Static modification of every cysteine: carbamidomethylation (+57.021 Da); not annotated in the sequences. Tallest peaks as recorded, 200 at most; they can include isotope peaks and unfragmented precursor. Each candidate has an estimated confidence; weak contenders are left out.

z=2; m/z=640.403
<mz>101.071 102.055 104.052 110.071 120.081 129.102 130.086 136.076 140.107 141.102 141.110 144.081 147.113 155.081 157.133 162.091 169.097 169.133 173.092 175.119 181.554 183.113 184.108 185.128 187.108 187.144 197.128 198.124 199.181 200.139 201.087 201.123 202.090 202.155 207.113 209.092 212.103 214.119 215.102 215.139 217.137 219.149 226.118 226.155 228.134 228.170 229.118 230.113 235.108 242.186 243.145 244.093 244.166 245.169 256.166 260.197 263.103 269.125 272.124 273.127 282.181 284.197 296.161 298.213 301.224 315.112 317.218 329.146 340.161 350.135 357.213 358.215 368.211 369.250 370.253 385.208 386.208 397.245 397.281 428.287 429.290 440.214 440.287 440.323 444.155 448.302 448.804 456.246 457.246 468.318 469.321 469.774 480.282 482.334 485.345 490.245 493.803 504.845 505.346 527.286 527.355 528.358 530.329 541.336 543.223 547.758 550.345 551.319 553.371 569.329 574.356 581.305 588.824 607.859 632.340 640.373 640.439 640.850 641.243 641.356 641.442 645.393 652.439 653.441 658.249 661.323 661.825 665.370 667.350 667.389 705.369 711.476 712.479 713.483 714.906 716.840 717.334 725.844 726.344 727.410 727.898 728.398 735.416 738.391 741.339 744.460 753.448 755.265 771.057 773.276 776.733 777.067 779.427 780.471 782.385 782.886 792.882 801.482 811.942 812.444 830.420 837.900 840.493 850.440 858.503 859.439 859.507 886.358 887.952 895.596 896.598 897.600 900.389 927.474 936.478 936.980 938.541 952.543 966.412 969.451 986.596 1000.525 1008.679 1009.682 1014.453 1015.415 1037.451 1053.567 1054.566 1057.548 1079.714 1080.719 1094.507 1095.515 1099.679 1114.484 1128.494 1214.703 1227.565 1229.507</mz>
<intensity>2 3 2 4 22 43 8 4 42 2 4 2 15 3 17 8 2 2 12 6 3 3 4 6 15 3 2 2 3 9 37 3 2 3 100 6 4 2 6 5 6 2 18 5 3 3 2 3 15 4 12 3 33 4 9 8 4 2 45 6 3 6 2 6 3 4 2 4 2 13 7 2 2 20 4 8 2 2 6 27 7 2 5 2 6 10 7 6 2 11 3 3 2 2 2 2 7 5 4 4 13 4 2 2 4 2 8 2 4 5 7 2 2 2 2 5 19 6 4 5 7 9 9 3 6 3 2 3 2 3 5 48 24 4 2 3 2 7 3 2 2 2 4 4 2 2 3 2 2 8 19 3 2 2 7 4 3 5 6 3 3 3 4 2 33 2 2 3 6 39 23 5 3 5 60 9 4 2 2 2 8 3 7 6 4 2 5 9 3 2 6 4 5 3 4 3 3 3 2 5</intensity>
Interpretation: AEAIK[+56.0262]ALVK[+56.0262]PK
Match probability: 90%
Alternative assignments: none found
Explained intensity: 37% | Bond coverage: 8 of 10 | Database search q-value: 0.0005 | Source protein: Large ribosomal subunit protein eL29 (RPL29, P47914) | Residues: 69-79 | Taxon: Homo sapiens
Fragment assignments: 147.113 is y1, 244.166 is y2, 428.287 is y3, 527.355 is y4, 711.476 is y6, 895.596 is y7, 448.302 is y7^2, 1008.679 is y8, 504.845 is y8^2, 1079.714 is y9, 201.087 is b2, 272.124 is b3, 385.208 is b4, 569.329 is b5, 753.448 is b7, 129.102 is y1-H2O, 130.086 is y1-NH3, 226.155 is y2-H2O, 551.319 is b5-H2O, 173.092 is a2, 357.213 is a4, 541.336 is a5, 284.197 is int ALV, 369.250 is int AIK[+56.0262], 397.281 is int LVK[+56.0262], 440.287 is int AIK[+56.0262]A, 468.318 is int K[+56.0262]ALV, 482.334 is int IK[+56.0262]AL, 102.055 is imm E, 202.090 is b2 isotope, 245.169 is y2 isotope, 273.127 is b3 isotope, 358.215 is a4 isotope, 370.253 is int AIK[+56.0262] isotope, 386.208 is b4 isotope, 429.290 is y3 isotope, 448.804 is y7^2 isotope, 469.321 is int K[+56.0262]ALV isotope, 505.346 is y8^2 isotope, 528.358 is y4 isotope, 712.479 is y6 isotope, 713.483 is y6 2nd isotope, 896.598 is y7 isotope, 897.600 is y7 2nd isotope, 1009.682 is y8 isotope, 1080.719 is y9 isotope

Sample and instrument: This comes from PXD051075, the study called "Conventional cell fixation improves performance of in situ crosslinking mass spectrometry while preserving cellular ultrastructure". Organisms in this study: Escherichia coli and Homo sapiens. Recorded for this sample: strain: A549; material: cells; treatment: 4% formaldehyde fixation; dose: 1 mM labeling reagent; time: 30 min labeling; medium: Ham's F-12K with 10% FBS. The sample was digested using trypsin. Tandem mass spectra were obtained on Orbitrap Eclipse by means of HCD fragmentation.